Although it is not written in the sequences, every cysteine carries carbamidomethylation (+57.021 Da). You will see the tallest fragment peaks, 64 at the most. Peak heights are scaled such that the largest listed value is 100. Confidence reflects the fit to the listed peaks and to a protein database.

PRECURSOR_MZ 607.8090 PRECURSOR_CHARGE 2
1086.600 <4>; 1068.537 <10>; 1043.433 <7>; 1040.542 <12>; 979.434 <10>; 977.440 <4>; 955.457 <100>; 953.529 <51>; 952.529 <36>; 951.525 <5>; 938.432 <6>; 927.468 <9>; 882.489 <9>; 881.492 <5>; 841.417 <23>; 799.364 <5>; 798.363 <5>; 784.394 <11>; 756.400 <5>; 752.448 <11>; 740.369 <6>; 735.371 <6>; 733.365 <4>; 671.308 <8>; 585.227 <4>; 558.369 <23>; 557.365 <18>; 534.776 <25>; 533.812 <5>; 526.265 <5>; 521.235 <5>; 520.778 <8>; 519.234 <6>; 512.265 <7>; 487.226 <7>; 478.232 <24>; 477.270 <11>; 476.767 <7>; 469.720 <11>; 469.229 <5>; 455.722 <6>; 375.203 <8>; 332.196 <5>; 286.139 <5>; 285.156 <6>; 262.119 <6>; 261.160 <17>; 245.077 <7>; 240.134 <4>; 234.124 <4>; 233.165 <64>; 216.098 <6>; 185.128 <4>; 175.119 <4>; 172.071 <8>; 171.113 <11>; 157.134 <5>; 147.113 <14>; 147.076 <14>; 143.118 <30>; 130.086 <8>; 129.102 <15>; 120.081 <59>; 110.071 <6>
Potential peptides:
  TNDRPSIGNLAG [almost certain, 99%]
Modified residues: none
Chemical formula: C49H83N17O19
Theoretical neutral mass: 1213.6051 Da
Error: -1.4 ppm
Matched intensity: 34%
Backbone bonds with an ion: 7 of 11
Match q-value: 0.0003
Order not shown by the fragments: T1-N2, D3-R4, P5-S6, A11-G12
Identified fragments:
1086.600 <4> unassigned; 1068.537 <10> b10; 1043.433 <7> unassigned; 1040.542 <12> a10; 979.434 <10> unassigned; 977.440 <4> unassigned; 955.457 <100> b9; 953.529 <51> unassigned; 952.529 <36> unassigned; 951.525 <5> unassigned; 938.432 <6> b9-NH3; 927.468 <9> a9; 882.489 <9> unassigned; 881.492 <5> unassigned; 841.417 <23> b8; 799.364 <5> unassigned; 798.363 <5> unassigned; 784.394 <11> b7; 756.400 <5> a7; 752.448 <11> unassigned; 740.369 <6> unassigned; 735.371 <6> unassigned; 733.365 <4> unassigned; 671.308 <8> b6; 585.227 <4> unassigned; 558.369 <23> unassigned; 557.365 <18> unassigned; 534.776 <25> b10++; 533.812 <5> unassigned; 526.265 <5> b10-NH3++; 521.235 <5> unassigned; 520.778 <8> unassigned; 519.234 <6> unassigned; 512.265 <7> unassigned; 487.226 <7> b4; 478.232 <24> b9++; 477.270 <11> unassigned; 476.767 <7> unassigned; 469.720 <11> b9-NH3++; 469.229 <5> b9-H2O++; 455.722 <6> unassigned; 375.203 <8> unassigned; 332.196 <5> unassigned; 286.139 <5> unassigned; 285.156 <6> internal IGN; 262.119 <6> unassigned; 261.160 <17> unassigned; 245.077 <7> unassigned; 240.134 <4> unassigned; 234.124 <4> unassigned; 233.165 <64> unassigned; 216.098 <6> b2; 185.128 <4> unassigned; 175.119 <4> unassigned; 172.071 <8> unassigned; 171.113 <11> unassigned; 157.134 <5> unassigned; 147.113 <14> unassigned; 147.076 <14> y2; 143.118 <30> unassigned; 130.086 <8> unassigned; 129.102 <15> unassigned; 120.081 <59> unassigned; 110.071 <6> unassigned

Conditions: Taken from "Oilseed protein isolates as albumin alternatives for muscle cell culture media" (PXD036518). Sample details: organism: Glycine max; material: soybean protein isolate; extract: alkaline extraction, acid precipitation, soluble at pH 7.2, ultrafiltration 3 kDa. Peptides were produced with trypsin as the protease. Tandem mass spectra were obtained on Orbitrap Exploris 480 by means of HCD fragmentation.